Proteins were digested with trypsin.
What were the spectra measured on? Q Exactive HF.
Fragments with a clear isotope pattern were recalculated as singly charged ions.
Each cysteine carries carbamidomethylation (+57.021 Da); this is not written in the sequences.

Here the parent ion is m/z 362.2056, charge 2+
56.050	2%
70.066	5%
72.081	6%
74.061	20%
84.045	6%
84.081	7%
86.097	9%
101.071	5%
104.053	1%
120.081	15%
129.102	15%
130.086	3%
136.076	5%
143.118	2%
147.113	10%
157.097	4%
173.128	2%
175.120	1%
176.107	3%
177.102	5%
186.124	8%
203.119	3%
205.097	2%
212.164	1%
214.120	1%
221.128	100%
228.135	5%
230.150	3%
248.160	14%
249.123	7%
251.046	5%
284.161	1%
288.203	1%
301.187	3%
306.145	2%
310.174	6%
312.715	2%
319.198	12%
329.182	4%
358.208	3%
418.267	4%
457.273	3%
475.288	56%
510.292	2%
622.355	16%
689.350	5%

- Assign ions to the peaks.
  72.081: imm. V
74.061: a1
84.081: imm. K-NH3
120.081: imm. F
129.102: y1-H2O
130.086: y1-NH3
147.113: y1
157.097: int GV
177.102: int FG-CO
205.097: int FG
221.128: a2
228.135: int GVA
230.150: y2-H2O
248.160: y2
249.123: b2
301.187: y3-H2O
306.145: b3
319.198: y3
329.182: int GVAT
418.267: y4
457.273: y5-H2O
475.288: y5
622.355: y6

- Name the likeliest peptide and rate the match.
  TFGVATK [very strong]